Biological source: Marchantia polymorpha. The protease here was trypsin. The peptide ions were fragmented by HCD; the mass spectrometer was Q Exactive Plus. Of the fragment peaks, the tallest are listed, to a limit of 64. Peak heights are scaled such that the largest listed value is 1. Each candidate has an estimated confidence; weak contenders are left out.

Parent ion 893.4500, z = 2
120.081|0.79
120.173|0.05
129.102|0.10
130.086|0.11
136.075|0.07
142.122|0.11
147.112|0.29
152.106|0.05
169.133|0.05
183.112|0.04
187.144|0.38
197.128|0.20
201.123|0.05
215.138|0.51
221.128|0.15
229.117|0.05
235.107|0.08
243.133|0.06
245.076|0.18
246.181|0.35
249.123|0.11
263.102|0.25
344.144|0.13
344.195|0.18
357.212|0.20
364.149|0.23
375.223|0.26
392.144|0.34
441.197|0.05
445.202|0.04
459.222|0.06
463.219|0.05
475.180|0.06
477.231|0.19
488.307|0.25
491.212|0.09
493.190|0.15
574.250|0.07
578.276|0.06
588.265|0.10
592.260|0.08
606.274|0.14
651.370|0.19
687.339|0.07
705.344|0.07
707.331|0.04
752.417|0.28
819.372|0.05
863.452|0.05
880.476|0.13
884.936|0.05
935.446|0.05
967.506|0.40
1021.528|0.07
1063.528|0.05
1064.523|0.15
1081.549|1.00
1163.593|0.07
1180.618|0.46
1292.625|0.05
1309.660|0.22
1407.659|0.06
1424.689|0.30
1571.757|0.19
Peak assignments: 120.081 = imm. F, 129.102 = y1-H2O, 130.086 = y1-NH3, 136.075 = imm. Y, 147.112 = y1, 187.144 = a2, 197.128 = b2-H2O, 201.123 = int. EV-CO, 215.138 = b2, 221.128 = int. TF-CO, 229.117 = int. EV, 235.107 = int. FD-CO, 243.133 = int. LE, 245.076 = int. DE, 246.181 = y2, 249.123 = int. TF, 263.102 = int. FD, 344.144 = int. DEV, 344.195 = b3-H2O, 357.212 = y3-H2O, 364.149 = int. TFD, 375.223 = y3, 392.144 = int. FDE, 459.222 = b4-H2O, 477.231 = b4, 488.307 = y4, 491.212 = int. FDEV, 493.190 = int. TFDE, 588.265 = b5-H2O, 606.274 = b5, 651.370 = y5, 687.339 = b6-H2O, 705.344 = b6, 752.417 = y6, 863.452 = y7-NH3, 880.476 = y7, 884.936 = p-NH3++, 967.506 = y8, 1064.523 = y9-NH3, 1081.549 = y9, 1163.593 = y10-NH3, 1180.618 = y10, 1292.625 = y11-NH3, 1309.660 = y11, 1407.659 = y12-NH3, 1424.689 = y12, 1571.757 = y13
Best match: LTFDEVNSQTYLEVK
Confidence: 0.99
Next best: none
Modified residues: none; Formula: C80H124N18O28; Monoisotopic mass: 1784.8832 Da; Precursor mass error: +1.2 ppm; Intensity explained: 91%; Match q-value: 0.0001; From protein: 33 kDa subunit of oxygen evolving system of photosystem II (AXG93_4295s1910, A0A176WD99); Measured neutral mass: 1784.885 Da; Stretches of unproven order: L1-T2